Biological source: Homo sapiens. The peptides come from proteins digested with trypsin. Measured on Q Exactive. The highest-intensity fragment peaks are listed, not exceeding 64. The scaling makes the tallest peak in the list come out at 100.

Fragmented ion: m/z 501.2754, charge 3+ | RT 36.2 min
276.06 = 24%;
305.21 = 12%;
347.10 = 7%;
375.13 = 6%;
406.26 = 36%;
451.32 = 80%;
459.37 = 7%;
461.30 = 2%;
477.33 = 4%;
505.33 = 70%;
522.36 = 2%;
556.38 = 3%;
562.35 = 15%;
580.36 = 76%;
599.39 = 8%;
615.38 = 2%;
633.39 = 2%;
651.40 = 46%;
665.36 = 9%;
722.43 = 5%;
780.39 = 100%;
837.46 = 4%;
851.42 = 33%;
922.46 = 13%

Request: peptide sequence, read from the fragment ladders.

The precursor ion (m/z 501.2754, charge 3+) has a neutral mass of 1500.804 Da.

From the C-terminus, the y series, with water plus one proton (19.018) as its origin:
y1 451.32: +432.30 = K(+304.21)
y2 580.36: +129.04 = E
y3 651.40: +71.04 = A
y4 722.43: +71.03 = A
y5 837.46: +115.03 = D
From the final y ion to the whole peptide (MH+): 664.35 = an open gap

We read the b series from the N-terminus, starting from a proton (1.007):
b1 406.26: +405.25 = T with the terminal +304.21
b2 505.33: +99.07 = V
b3 665.36: +160.03 = C(+57.02)
b4 780.39: +115.03 = D
b5 851.42: +71.03 = A
b6 922.46: +71.04 = A
Mass difference, last b ion to MH+ minus H2O: 561.34 = maybe E + K(+304.21); order not shown

Sequence matched: [TMTpro]-TVC[Carbamidomethyl]DAAEK[TMTpro] (theoretical mass 1500.810 Da).

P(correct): 0.99
Assigned peaks: 276.06 is internal-C[Carbamidomethyl]D | 305.21 is cleaved tag | 347.10 is internal-C[Carbamidomethyl]DA | 375.13 is internal-VC[Carbamidomethyl]D | 406.26 is b1 | 451.32 is y1 | 477.33 is a2 | 505.33 is b2 | 562.35 is y2-H2O | 580.36 is y2 | 633.39 is y3-H2O | 651.40 is y3 | 665.36 is b3 | 722.43 is y4 | 780.39 is b4 | 837.46 is y5 | 851.42 is b5 | 922.46 is b6